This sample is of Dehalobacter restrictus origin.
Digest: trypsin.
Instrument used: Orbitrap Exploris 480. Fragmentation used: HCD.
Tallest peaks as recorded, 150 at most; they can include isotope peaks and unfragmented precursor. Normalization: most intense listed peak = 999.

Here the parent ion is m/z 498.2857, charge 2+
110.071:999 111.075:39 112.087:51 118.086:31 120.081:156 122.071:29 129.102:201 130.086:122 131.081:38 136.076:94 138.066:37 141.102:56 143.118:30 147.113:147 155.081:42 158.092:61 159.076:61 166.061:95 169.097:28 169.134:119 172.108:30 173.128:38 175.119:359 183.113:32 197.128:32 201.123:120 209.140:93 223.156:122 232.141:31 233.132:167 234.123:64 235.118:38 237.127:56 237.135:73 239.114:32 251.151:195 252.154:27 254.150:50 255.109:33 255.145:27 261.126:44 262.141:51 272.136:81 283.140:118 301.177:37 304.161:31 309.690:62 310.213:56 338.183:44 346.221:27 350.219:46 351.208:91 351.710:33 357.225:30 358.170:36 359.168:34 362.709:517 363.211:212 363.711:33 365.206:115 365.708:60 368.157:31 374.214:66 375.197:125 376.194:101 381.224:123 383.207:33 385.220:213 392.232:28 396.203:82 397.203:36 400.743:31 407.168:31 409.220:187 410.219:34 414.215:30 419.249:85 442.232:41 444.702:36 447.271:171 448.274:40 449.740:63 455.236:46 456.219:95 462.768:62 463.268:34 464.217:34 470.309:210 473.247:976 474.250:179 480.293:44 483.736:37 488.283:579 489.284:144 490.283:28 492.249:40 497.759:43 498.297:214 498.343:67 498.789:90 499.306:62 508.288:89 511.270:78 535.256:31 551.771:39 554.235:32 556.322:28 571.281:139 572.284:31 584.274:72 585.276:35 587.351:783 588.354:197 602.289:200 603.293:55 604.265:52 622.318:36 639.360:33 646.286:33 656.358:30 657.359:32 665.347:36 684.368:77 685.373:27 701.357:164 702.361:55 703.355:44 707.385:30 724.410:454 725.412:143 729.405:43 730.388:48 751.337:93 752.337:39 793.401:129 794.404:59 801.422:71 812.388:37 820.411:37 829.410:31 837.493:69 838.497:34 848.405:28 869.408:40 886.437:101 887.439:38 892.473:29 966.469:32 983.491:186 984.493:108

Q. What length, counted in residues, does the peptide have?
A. Residues: 9.

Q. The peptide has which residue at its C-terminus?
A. Arginine (R).

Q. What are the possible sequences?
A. ASLHVLAER, 99%

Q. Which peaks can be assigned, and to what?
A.
| m/z | ion |
|---|---|
| 175.119 | y1 |
| 304.161 | y2 |
| 375.197 | y3 |
| 488.283 | y4 |
| 587.351 | y5 |
| 724.410 | y6 |
| 362.709 | y6(2+) |
| 837.493 | y7 |
| 419.249 | y7(2+) |
| 462.768 | y8(2+) |
| 159.076 | b2 |
| 409.220 | b4 |
| 508.288 | b5 |
| 158.092 | y1-NH3 |
| 358.170 | y3-NH3 |
| 707.385 | y6-NH3 |
| 254.150 | b3-H2O |
| 131.081 | a2 |
| 381.224 | a4 |
| 480.293 | a5 |
| 338.183 | internal SLH |
| 350.219 | internal LHV |
| 110.071 | H immonium |
| 112.087 | R-NH3 immonium |
| 111.075 | H immonium+i |
| 363.211 | y6(2+)+i |
| 363.711 | y6(2+)+2i |
| 410.219 | b4+i |
| 463.268 | y8(2+)+i |
| 489.284 | y4+i |
| 490.283 | y4+2i |
| 588.354 | y5+i |
| 725.412 | y6+i |
| 838.497 | y7+i |
Another precursor seems to contribute: M(ox)IIHPGQVEPSNR (3+), giving b2 261.126, y3 376.194, y4 473.247, b4 511.270, y5 602.289, b6 665.347, y6 701.357, b7 793.401, y8 886.437, b8 892.473, y9 983.491